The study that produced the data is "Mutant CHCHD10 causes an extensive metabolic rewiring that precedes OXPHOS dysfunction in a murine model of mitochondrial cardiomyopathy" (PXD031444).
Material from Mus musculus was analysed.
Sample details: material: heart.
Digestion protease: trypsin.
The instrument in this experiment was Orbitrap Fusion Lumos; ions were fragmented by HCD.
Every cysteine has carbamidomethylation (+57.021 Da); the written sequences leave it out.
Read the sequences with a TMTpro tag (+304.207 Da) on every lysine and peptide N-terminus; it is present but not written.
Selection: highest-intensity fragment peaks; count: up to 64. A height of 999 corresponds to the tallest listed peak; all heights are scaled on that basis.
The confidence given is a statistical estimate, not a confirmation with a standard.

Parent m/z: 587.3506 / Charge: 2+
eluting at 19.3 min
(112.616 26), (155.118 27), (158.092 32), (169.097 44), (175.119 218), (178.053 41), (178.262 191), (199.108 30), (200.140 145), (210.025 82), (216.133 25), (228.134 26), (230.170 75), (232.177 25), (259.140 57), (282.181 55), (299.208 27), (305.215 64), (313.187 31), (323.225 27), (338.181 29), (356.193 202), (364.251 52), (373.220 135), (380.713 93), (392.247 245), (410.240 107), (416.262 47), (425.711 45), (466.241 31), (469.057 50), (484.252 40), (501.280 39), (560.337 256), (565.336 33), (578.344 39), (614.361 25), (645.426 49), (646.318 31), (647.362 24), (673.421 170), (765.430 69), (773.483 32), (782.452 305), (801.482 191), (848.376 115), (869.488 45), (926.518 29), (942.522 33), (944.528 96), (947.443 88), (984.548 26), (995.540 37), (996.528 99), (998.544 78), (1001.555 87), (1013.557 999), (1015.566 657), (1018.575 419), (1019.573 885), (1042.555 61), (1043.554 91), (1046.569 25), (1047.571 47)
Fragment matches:
* 782.452 = y7
* 560.337 = b3
* 392.247 = b1
* 175.119 = y1
* 356.193 = y3-NH3
* 801.482 = b5
* 673.421 = b4
* 373.220 = y3
* 410.240 = internal PALQ
* 765.430 = y7-NH3
* 305.215 = whole tag
* 259.140 = y2-NH3
* 282.181 = internal PAL
* 364.251 = a1
* 645.426 = a4
* 484.252 = y4-NH3
* 501.280 = y4
* 578.344 = precursor-H2O²⁺
* 158.092 = y1-NH3
* 773.483 = a5
* 313.187 = internal ALQ
* 614.361 = y5
Best hit: SPALQPTR [0.95]
PTMs: only the fixed ones
Calculated mass: 1172.6838 Da
Mass error: +2.4 ppm
Backbone bonds with an ion: 5 of 7
Protein match: Actin-binding LIM protein 1 (Ablim1, E9Q9C1)
Location: 308-315
Protein's organism: Mus musculus